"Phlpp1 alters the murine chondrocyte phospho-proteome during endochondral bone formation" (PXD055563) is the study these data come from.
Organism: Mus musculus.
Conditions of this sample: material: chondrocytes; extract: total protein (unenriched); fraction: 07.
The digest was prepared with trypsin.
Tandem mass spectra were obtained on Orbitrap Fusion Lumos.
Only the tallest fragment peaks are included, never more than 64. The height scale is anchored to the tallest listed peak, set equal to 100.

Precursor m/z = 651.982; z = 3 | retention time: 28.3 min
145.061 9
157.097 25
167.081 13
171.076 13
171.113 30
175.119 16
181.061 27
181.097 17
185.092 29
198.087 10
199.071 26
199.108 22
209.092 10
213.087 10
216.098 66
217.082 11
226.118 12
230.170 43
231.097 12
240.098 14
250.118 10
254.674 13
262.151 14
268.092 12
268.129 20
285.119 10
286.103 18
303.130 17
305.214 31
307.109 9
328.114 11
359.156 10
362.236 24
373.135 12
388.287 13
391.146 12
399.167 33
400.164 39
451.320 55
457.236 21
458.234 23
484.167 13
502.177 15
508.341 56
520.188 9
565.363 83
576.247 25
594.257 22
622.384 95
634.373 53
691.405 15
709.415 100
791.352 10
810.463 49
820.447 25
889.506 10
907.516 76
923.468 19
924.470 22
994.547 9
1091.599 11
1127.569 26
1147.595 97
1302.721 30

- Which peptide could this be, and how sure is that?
  #1 SQSSDTEQPSPTSGGGK[+304.2071]	99%

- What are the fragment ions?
  145.061 int SG
157.097 int PS-CO
167.081 int PS-H2O
171.113 int PT-CO
181.097 int PT-H2O
185.092 int PS
198.087 b2-H2O
199.071 b2-NH3
199.108 int PT
213.087 int TE-H2O
216.098 b2
217.082 int DT
226.118 int QP
231.097 int TE
254.674 y2²⁺
285.119 b3-H2O
286.103 b3-NH3
303.130 b3
305.214 tag ion
359.156 int TEQ
373.135 b4-NH3
391.146 int SSDT
451.320 y1
508.341 y2
565.363 y3
622.384 y4
691.405 y5-H2O
709.415 y5
810.463 y6
889.506 y7-H2O
907.516 y7
994.547 y8
1091.599 y9